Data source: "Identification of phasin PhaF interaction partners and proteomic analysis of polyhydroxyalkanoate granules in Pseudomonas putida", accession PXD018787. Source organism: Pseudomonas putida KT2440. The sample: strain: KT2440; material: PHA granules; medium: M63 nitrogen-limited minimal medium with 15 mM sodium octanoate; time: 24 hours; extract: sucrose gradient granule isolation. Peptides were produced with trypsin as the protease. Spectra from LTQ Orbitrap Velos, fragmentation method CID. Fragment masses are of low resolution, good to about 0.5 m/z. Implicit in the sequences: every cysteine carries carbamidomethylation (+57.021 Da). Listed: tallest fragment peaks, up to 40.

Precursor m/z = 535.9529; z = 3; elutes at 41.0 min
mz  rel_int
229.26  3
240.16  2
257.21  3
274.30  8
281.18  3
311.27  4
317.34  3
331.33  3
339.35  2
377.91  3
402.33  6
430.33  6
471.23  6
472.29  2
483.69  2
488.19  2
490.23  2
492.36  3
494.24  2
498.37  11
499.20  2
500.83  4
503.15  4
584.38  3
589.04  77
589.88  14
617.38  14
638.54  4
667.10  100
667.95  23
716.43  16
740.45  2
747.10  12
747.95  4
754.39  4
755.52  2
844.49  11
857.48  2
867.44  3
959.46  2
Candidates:
1. LCGVPLVIHEQNAR (99%)
Chemical formula: C69H116N22O20S
Mass error: -5.5 ppm
Cleavages seen: 9 of 13
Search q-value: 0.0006
Organism: Pseudomonas putida
Neutral mass: 1604.837 Da
Annotated peaks: 667.10 y12^2+, 589.04 y10^2+, 716.43 b13^2+, 617.38 y5, 747.10 y13^2+, 498.37 y13^3+, 274.30 b2, 430.33 b4, 402.33 a4, 471.23 y4-NH3, 638.54 y11^2+, 754.39 y6, 377.91 y6^2+, 331.33 b3, 867.44 y7, 229.26 y2-NH3, 488.19 y4, 755.52 y6 iso1, 472.29 y4-NH3 iso1